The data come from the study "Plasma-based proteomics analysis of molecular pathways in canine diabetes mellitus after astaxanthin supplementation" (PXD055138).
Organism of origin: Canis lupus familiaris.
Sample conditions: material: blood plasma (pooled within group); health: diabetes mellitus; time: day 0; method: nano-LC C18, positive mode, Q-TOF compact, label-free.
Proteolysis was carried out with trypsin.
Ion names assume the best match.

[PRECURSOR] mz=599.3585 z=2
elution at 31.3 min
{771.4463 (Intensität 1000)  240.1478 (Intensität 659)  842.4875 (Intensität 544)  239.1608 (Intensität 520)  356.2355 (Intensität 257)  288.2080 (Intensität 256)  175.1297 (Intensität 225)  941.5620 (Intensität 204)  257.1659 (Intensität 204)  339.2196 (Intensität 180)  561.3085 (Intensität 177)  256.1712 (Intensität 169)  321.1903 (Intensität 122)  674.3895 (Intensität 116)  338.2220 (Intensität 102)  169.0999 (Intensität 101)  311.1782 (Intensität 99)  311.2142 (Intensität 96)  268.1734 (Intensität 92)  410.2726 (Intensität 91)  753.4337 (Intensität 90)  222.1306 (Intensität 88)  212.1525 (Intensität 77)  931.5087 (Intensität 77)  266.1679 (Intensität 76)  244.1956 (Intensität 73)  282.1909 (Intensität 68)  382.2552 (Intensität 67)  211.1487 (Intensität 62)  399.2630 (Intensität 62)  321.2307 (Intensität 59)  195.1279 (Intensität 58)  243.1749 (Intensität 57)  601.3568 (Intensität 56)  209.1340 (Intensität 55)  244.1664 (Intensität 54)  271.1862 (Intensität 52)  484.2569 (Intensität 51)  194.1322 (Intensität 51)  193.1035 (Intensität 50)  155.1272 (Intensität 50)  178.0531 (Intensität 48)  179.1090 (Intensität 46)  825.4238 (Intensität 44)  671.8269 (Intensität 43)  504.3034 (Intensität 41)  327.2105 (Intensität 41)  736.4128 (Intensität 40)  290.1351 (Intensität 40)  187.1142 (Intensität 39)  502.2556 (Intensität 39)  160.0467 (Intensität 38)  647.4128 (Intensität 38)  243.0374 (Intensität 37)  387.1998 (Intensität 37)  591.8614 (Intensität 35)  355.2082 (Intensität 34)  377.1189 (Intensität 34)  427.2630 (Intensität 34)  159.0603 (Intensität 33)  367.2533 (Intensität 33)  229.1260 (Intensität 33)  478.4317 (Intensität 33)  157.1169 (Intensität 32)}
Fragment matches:
- 288.2080: y2
- 561.3085: y5
- 674.3895: y6
- 771.4463: y7
- 842.4875: y8
- 941.5620: y9
- 257.1659: b2
- 356.2355: b3
- 271.1862: y2-17
- 753.4337: y7-18
- 338.2220: b3-18
- 169.0999: internal-AP
- 211.1487: internal-PL
- 268.1734: internal-VAP
- 282.1909: internal-APL
- 355.2082: internal-PLGS
- 387.1998: internal-LGSE
Match: QKVAPLGSELR - 0.99
Mods: none; Monoisotopic mass: 1196.6877 Da; Explained intensity: 46%; Species: Canis lupus